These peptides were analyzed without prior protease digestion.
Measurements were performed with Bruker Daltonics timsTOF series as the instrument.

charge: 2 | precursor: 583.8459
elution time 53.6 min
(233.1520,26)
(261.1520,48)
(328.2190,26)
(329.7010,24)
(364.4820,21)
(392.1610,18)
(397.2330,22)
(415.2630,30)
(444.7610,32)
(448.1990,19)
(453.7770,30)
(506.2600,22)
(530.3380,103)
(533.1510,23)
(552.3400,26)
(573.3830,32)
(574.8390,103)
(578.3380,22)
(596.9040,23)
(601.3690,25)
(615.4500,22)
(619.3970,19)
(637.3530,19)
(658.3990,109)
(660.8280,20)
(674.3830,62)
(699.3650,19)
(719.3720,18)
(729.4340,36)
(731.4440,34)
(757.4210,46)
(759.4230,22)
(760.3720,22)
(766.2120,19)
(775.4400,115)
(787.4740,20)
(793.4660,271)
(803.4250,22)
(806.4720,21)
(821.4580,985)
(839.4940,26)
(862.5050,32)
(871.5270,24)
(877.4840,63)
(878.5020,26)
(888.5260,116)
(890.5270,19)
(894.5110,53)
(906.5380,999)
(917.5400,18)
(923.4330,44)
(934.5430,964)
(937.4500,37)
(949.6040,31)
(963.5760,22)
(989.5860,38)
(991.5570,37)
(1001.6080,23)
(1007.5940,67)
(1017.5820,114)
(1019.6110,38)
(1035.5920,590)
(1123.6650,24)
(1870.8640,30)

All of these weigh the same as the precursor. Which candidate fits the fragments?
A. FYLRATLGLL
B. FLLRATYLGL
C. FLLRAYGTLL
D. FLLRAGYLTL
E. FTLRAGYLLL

Which one? D, FLLRAGYLTL.

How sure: almost certain, 99%
Matched peaks:
y8+: 906.5380
b7+: 821.4580
b8+: 934.5430
b9+: 1035.5920
y7+: 793.4660
y8-H2O+: 888.5260
y7-H2O+: 775.4400
b9-H2O+: 1017.5820
b6+: 658.3990
b4+: 530.3380
parent-H2O++: 574.8390
a9+: 1007.5940
b2+: 261.1520
y9+: 1019.6110
a5+: 573.3830
y8-H2O++: 444.7610
y8++: 453.7770
y2+: 233.1520
y3-H2O+: 328.2190
b5+: 601.3690
b6++: 329.7010
y9-H2O+: 1001.6080
y7++: 397.2330
b7-H2O+: 803.4250
y6+: 637.3530
b8-NH3+: 917.5400